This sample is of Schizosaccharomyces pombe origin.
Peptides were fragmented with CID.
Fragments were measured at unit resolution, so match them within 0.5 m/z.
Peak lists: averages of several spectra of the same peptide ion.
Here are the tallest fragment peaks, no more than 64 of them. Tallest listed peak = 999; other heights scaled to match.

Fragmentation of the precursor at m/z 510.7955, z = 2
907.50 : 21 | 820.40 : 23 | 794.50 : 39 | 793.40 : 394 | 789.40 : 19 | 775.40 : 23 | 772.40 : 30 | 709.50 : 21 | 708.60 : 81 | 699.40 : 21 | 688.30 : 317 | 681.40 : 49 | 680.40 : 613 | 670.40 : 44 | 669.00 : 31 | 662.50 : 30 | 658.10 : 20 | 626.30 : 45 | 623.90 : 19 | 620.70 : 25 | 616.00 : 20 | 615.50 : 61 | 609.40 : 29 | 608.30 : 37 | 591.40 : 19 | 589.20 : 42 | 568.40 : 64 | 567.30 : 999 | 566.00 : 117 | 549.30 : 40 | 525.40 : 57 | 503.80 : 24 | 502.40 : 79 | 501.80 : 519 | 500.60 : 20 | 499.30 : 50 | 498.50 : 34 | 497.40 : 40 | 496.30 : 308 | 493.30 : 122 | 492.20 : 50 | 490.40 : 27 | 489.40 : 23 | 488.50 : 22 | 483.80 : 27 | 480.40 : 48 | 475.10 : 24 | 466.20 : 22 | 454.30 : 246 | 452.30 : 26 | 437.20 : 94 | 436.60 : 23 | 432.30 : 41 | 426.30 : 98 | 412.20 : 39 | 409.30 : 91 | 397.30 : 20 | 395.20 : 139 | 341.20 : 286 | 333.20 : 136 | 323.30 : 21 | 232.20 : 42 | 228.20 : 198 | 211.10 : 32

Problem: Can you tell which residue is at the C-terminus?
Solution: It is arginine (R).

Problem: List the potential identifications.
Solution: {"LNLIATYGR": "near certain, 99%"}

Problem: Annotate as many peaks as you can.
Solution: b2-NH3 (211.10); b2 (228.20); y2 (232.20); b3-H2O (323.30); b3 (341.20); y3 (395.20); a4 (426.30); b4-NH3 (437.20); b4 (454.30); y4 (496.30); parent-H2O²⁺ (501.80); b5 (525.40); y5-H2O (549.30); y5 (567.30); y5 iso1 (568.40); b6-H2O (608.30); b6 (626.30); y6 (680.40); y6 iso1 (681.40); b7-NH3 (772.40); y7-H2O (775.40); b7 (789.40); y7 (793.40); y7 iso1 (794.50); y8 (907.50)

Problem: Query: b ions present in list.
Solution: b2, b3, b4, b5, b6 and b7.

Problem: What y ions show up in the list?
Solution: y2, y3, y4, y5, y6, y7 and y8.